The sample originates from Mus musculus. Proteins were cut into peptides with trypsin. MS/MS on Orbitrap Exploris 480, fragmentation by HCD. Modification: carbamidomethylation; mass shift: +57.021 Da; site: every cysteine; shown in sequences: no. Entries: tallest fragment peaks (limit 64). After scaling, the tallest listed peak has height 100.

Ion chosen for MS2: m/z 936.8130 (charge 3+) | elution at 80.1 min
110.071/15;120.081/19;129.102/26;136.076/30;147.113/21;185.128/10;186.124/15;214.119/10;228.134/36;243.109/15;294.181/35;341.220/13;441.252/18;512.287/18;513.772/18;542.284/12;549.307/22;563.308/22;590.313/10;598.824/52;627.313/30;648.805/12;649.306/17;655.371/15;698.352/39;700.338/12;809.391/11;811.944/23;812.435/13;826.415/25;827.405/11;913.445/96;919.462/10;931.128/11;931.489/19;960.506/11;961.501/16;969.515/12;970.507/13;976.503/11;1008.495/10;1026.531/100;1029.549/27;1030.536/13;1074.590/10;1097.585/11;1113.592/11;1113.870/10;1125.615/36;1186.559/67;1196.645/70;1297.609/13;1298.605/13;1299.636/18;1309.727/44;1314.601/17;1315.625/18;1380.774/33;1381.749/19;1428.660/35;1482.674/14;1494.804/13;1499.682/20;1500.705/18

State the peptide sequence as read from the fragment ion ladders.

The precursor sits at m/z 936.8130 with charge 3+, so the neutral mass is 2807.417 Da.

y series, C-terminal end first, starting from the mass of water plus a proton (19.018):
y1 147.113: +128.095 = K
y2 294.181: +147.068 = F
y3 441.252: +147.071 = F
y4 512.287: +71.035 = A
y5 627.313: +115.026 = D
y6 698.352: +71.039 = A
y7 826.415: +128.063 = Q
y8 913.445: +87.030 = S
y10 1186.559: +273.114 = a gap that may be C(+57.02) + L/I, or S + W (this step gives no order)
y11 1314.601: +128.042 = Q
y12 1428.660: +114.059 = N
y13 1499.682: +71.022 = A
Delta mass, final y ion to intact peptide (MH+): 1308.74 = residues not identified by this step

b ladder as read from the N-terminus, with a proton (1.007) as the base:
b2 228.134: +227.127 = a gap that may be A + R, or L/I + N, or Q + V (this step gives no order)
b3 341.220: +113.086 = L/I
b 1026.531: +685.311 = residues not identified by this step
b 1125.615: +99.084 = V
b 1196.645: +71.030 = A
b 1309.727: +113.082 = L/I
b 1380.774: +71.047 = A
b 1494.804: +114.030 = N

These singly charged ions give only part of the sequence: {227.127}L{685.311}VALANQ{273.114}SQADAFFK. L = Leu or Ile.

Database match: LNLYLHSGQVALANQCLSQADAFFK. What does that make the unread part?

LN weighs 227.127, for the gap of 227.127.
YLHSGQ weighs 685.318, for the gap of 685.311.
C[Carbamidomethyl]L weighs 273.115, for the gap of 273.114.
The peptide's calculated mass is 2807.406 Da.

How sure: firm, 98%
Peak annotations:
110.071  imm. H
120.081  imm. F
129.102  y1-H2O
136.076  imm. Y
147.113  y1
185.128  internal AL
228.134  b2
243.109  internal NQ
294.181  y2
341.220  b3
441.252  y3
512.287  y4
513.772  b9^2
563.308  b10^2
590.313  b11-NH3^2
598.824  b11^2
627.313  y5
648.805  y11-H2O^2
649.306  y11-NH3^2
655.371  b12^2
698.352  y6
809.391  y7-NH3
811.944  b15^2
826.415  y7
913.445  y8
931.128  precursor-NH3^3
1026.531  b9
1125.615  b10
1186.559  y10
1196.645  b11
1309.727  b12
1314.601  y11
1380.774  b13
1428.660  y12
1482.674  y13-NH3
1494.804  b14
1499.682  y13